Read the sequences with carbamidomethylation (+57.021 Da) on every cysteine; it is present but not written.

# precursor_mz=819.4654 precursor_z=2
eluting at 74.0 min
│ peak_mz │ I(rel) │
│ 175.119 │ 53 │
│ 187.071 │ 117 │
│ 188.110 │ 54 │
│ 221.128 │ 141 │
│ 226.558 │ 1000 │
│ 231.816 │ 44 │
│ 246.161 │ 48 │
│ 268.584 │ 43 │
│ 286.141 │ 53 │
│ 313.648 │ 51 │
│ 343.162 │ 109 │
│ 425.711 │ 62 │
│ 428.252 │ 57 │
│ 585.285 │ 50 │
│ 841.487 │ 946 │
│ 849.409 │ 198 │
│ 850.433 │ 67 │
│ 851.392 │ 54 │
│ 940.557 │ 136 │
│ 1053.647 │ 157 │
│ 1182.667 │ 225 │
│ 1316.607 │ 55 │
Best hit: GEVGIELVPQGTLVAR (prob. 50%); alternatively GEVGIEIVPQGTLVAR (prob. 50%)
Marked peaks (best match): 175.119 (y1), 187.071 (b2), 246.161 (y2), 286.141 (b3), 343.162 (b4), 585.285 (b6), 841.487 (y8), 940.557 (y9), 1053.647 (y10), 1182.667 (y11)

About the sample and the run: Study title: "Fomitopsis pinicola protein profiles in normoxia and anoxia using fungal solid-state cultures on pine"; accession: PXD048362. Taxonomy: Fomitopsis pinicola. Enzyme used for proteolysis: trypsin. The mass spectrometer used for acquisition was Orbitrap Exploris 480.